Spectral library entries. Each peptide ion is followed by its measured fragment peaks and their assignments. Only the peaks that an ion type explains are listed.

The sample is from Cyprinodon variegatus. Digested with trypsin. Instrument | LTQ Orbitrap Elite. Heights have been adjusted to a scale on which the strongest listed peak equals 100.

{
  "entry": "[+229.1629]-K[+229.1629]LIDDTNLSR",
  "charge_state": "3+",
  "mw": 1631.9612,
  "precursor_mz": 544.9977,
  "peak_mz": [112.0868, 158.0925, 175.1189, 230.1702, 245.1242, 262.1511, 559.4332, 587.4285, 590.3251, 672.5164, 700.5118, 705.3527, 785.6005, 813.5956, 820.3791, 928.6219, 933.4624, 1043.6436, 1046.5465, 1116.7028, 1126.6897, 1144.6970, 1230.7456, 1240.7260, 1258.7393, 1632.9635],
  "y": [8, 12, 45, 77, 11, 8, 40, 36, 50, 33, 20, 30, 12, 12, 20, 31, 15, 100, 15, 12, 10, 31, 16, 6, 39, 70],
  "ann": ["imm. R-NH3", "y1-NH3+", "y1+", "whole tag", "y2-NH3+", "y2+", "a1+", "b1+", "y5+", "a2+", "b2+", "y6+", "a3+", "b3+", "y7+", "b4+", "y8+", "b5+", "y9+", "a6+", "b6-H2O+", "b6+", "a7+", "b7-H2O+", "b7+", "parent+"]
}
Estimated confidence: confident, 99%